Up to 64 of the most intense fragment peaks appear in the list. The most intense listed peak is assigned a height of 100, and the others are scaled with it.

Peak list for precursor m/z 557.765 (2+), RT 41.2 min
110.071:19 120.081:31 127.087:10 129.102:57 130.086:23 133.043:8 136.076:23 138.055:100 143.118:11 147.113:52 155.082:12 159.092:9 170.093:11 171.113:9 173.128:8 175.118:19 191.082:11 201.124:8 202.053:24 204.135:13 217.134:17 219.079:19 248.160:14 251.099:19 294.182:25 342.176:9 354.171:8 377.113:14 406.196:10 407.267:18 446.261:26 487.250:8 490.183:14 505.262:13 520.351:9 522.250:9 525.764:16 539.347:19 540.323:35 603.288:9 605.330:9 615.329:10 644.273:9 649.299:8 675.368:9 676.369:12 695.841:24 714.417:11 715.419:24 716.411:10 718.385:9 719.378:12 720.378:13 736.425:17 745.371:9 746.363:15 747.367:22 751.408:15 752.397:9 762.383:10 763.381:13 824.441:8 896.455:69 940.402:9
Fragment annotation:
147.113,y1+
294.182,y2+
407.267,y3+
520.351,y4+
736.425,y6+
896.455,y7+
522.250,y8++
219.079,b2+
129.102,y1-H2O+
130.086,y1-NH3+
155.082,b2-CH4SO+
644.273,b6-CH4SO+
377.113,C(cam)TD internal
120.081,imm. F
133.043,imm. C(cam)
Proposed sequence: AM(ox)C(cam)TDILFK (0.99)
Calculated mass: 1113.5199 Da; Matched intensity: 33%; Precursor neutral mass: 1113.515 Da; Order not shown by the fragments: T4-D5

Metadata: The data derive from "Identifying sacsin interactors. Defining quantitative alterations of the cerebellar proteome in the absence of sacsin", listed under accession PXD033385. The study covers Homo sapiens and Mus musculus. Conditions of this sample: strain: C57BL/6; material: cerebellum; genotype: wild type; extract: whole tissue lysate (8 M urea); method: Orbitrap Exploris 480. Digestion of the proteins employed trypsin. Fragmented by HCD.